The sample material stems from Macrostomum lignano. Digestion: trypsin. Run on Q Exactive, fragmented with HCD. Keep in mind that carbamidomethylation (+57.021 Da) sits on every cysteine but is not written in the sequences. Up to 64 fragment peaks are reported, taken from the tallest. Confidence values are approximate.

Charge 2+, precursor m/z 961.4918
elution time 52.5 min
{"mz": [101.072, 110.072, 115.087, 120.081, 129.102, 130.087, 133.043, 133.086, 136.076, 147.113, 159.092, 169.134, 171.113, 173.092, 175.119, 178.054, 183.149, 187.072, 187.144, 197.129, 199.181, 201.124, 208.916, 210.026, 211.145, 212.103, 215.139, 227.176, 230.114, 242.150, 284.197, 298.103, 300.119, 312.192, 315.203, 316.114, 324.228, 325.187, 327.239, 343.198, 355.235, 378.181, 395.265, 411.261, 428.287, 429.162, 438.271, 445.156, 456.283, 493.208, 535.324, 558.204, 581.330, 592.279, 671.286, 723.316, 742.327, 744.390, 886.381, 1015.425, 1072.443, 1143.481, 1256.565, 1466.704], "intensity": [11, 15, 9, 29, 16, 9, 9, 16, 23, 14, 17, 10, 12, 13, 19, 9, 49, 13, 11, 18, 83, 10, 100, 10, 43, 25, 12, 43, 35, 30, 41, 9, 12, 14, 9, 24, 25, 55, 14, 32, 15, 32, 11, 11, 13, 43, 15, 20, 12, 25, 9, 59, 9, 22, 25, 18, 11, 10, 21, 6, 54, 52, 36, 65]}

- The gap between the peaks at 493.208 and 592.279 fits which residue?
  A residue mass of 99.068, that of valine (V), matches the observed gap of 99.071.

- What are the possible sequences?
  LIGATPIIAGEYMVDCAK
Probability: 0.99
Not ruled out: -

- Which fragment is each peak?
  m/z 147.113: y1
m/z 378.181: y3
m/z 493.208: y4
m/z 592.279: y5
m/z 723.316: y6
m/z 886.381: y7
m/z 1015.425: y8
m/z 1072.443: y9
m/z 1143.481: y10
m/z 1256.565: y11
m/z 1466.704: y13
m/z 227.176: b2
m/z 284.197: b3
m/z 355.235: b4
m/z 456.283: b5
m/z 129.102: y1-H2O
m/z 130.087: y1-NH3
m/z 201.124: y2-NH3
m/z 438.271: b5-H2O
m/z 535.324: b6-H2O
m/z 199.181: a2
m/z 327.239: a4
m/z 428.287: a5
m/z 212.103: internal-GAT-H2O
m/z 230.114: internal-GAT
m/z 242.150: internal-IGA
m/z 312.192: internal-TPI
m/z 324.228: internal-PII
m/z 343.198: internal-IGAT
m/z 395.265: internal-PIIA
m/z 581.330: internal-PIIAGE
m/z 133.043: imm(C(cam))
m/z 136.076: imm(Y)

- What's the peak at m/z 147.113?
  For m/z 147.113, the assignment is y1: the last residue (K), charge 1+.

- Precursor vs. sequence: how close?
  Theoretical m/z = 961.4917, thus error = +0.1 ppm.

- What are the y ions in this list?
  y1, y3, y4, y5, y6, y7, y8, y9, y10, y11 and y13.

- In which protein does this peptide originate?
  Uncharacterized protein (BOX15_Mlig006455g3, A0A267DDF3), residues 297 to 314.